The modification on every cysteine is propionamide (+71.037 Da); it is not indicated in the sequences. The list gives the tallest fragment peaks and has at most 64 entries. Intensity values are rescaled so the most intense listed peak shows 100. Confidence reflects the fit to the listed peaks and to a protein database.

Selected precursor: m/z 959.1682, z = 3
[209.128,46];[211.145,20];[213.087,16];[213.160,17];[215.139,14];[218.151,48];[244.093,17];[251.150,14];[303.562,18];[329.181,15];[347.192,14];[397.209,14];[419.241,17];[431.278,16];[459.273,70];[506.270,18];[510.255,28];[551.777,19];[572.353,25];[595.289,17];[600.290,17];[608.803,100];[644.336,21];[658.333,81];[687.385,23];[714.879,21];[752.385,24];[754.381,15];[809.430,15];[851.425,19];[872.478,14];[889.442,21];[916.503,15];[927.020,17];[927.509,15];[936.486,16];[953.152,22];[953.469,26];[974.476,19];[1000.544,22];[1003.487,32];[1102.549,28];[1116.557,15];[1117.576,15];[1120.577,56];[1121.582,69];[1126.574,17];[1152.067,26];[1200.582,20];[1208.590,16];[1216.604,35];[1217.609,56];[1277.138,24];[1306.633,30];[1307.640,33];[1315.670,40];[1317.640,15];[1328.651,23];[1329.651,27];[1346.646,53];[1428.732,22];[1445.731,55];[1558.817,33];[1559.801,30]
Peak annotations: -
Likeliest peptide: unknown
Neutral mass: 2874.483 Da

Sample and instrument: Sample from Bos taurus. Sample conditions: strain: German Holstein; material: kidney cortex and medulla; medium: total mixed ration, 15% crude protein. Enzymatic digestion was performed using trypsin. Instrument | Q Exactive HF.